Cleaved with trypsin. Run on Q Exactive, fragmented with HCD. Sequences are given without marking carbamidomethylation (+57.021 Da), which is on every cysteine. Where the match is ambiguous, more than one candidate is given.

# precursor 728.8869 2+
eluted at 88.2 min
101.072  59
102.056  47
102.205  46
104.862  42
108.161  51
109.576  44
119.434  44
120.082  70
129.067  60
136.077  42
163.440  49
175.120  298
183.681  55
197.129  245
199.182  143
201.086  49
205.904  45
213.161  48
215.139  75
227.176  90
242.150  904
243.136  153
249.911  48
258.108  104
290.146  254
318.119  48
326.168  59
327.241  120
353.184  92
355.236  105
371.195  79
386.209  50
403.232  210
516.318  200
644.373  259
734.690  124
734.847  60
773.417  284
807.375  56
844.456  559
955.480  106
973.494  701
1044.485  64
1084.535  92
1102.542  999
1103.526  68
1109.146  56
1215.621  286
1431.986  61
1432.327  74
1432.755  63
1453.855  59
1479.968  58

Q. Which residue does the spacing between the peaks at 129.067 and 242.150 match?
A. A difference of 113.083 is observed; it matches leucine or isoleucine (L/I), residue mass 113.084.

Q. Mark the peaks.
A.
ion	m/z
y9	1102.542
b3	242.150
y8	973.494
y7	844.456
y1	175.120
y10	1215.621
y6	773.417
y5	644.373
y2	290.146
y3	403.232
y4	516.318
int. LE	243.136
int. LL-CO	199.182
a4	327.241
y8-H2O	955.480
b4	355.236
int. EQ	258.108
int. EQL-H2O	353.184
y9-H2O	1084.535
int. LL	227.176
int. EQL	371.195
int. LE-CO	215.139
b2	129.067
a2	101.072
y3-NH3	386.209
int. EA	201.086
imm. E	102.056

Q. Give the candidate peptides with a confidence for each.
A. GALLEEAEQLLDR
Confidence: very strong
Competing matches: none

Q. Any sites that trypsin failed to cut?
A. No missed cleavages.

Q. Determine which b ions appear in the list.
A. b2, b3 and b4.

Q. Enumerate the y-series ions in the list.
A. y1, y2, y3, y4, y5, y6, y7, y8, y9 and y10.